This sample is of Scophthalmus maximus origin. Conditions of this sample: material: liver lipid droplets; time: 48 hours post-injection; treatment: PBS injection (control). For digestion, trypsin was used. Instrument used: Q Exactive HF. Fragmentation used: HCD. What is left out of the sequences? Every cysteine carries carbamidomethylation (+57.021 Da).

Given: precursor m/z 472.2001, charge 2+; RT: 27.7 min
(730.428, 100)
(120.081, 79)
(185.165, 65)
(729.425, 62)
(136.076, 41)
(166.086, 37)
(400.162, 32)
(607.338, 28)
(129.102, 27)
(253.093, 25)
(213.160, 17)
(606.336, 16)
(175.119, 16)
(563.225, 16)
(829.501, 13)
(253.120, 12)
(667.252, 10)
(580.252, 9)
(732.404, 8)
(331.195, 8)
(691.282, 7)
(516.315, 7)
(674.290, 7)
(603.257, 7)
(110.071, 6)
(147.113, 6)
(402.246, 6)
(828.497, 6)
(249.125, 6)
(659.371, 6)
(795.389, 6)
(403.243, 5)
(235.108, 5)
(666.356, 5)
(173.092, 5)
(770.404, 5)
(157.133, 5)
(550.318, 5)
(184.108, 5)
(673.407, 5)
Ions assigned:
ion	m/z
imm. H	110.071
imm. F	120.081
imm. Y	136.076
y1+	166.086
y2-H2O+	235.108
b2+	253.093
y2+	253.120
b3+	400.162
b4+	563.225
b5+	691.282
Call: DHFYQSF (confidence 98%)
Modifications: none
Calculated monoisotopic mass: 942.3872 Da
Error: -1.6 ppm
Intensity explained: 35%
Backbone bonds with an ion: 5 of 6
Neutral mass: 942.386 Da
Specificity: one end was not made by the enzyme